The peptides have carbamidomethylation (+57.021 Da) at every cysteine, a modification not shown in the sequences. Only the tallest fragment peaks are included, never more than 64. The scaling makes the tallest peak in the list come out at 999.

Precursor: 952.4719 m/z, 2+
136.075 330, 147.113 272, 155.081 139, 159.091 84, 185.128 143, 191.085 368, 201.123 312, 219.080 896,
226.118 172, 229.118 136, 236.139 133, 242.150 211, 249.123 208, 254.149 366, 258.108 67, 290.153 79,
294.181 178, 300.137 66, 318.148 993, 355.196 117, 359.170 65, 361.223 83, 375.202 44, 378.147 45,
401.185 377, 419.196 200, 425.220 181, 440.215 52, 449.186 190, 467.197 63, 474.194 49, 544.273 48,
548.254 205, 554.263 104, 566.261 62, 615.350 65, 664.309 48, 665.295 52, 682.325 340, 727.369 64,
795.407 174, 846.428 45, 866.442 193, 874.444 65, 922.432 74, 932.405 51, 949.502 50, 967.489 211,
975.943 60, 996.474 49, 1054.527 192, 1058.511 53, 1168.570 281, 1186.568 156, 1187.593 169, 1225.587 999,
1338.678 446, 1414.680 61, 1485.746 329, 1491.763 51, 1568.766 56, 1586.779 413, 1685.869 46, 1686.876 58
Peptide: MSVTFIGNSTAIQEMFK
Probability: 0.80
Could also be: M[Oxidation]AVTFIGNSTAIQEMFK (prob. 0.10)
Observed mass: 1902.929 Da
Assigned peaks, assuming the first:
  1225.59 y11
  318.15 b3
  219.08 b2
  1338.68 y12
  1586.78 y14
  401.19 b4-H2O
  191.09 a2
  682.33 y5
  1485.75 y13
  201.12 int VT
  1168.57 y10
  147.11 y1
  242.15 int IQ
  967.49 y8
  249.12 int TF
  548.25 b5-H2O
  419.20 b4
  866.44 y7
  1054.53 y9
  425.22 y3
  294.18 y2
  795.41 y6
  185.13 int AI
  554.26 y4
  290.15 a3
  258.11 int QE
  300.14 b3-H2O
  566.26 b5
  1686.88 y15 M+1
  1568.77 y14-H2O
  665.30 y5-NH3
  664.31 y5-H2O
  1685.87 y15

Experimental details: Proteins were proteolysed with trypsin. Mass spectrometer: Q Exactive HF.